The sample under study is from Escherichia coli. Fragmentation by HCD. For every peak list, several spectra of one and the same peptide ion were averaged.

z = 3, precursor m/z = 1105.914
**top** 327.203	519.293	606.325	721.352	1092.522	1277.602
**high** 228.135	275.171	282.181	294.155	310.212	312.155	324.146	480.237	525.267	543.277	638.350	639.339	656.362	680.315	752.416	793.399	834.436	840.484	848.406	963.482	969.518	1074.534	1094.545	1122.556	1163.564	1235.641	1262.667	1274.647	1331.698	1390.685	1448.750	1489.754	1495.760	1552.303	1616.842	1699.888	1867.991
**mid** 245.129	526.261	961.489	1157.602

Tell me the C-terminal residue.
Lysine (K)

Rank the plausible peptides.
NVISELLAEGVHWPAPIVINAEEIDSPFAGK
Chance of being right: 99%

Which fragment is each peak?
{"275.171": "y3", "519.293": "y5", "606.325": "y6", "721.352": "y7", "834.436": "y8", "963.482": "y9", "1092.522": "y10", "1163.564": "y11", "1277.602": "y12", "1390.685": "y13", "1489.754": "y14", "1699.888": "y16", "1867.991": "y18", "327.203": "b3", "543.277": "b5", "656.362": "b6", "840.484": "b8", "969.518": "b9", "1262.667": "b12", "1448.750": "b13", "1616.842": "b15", "525.267": "b5-H2O", "638.350": "b6-H2O", "639.339": "b6-NH3", "752.416": "b7-NH3", "228.135": "internal-IN", "245.129": "internal-PF", "282.181": "internal-API", "294.155": "internal-GVH", "310.212": "internal-PIV", "324.146": "internal-HW", "480.237": "internal-GVHW", "526.261": "b5-H2O isotope"}

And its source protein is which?
DNA ligase (ligA, P15042), residues 571 to 601.

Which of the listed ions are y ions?
y3, y5, y6, y7, y8, y9, y10, y11, y12, y13, y14, y16 and y18.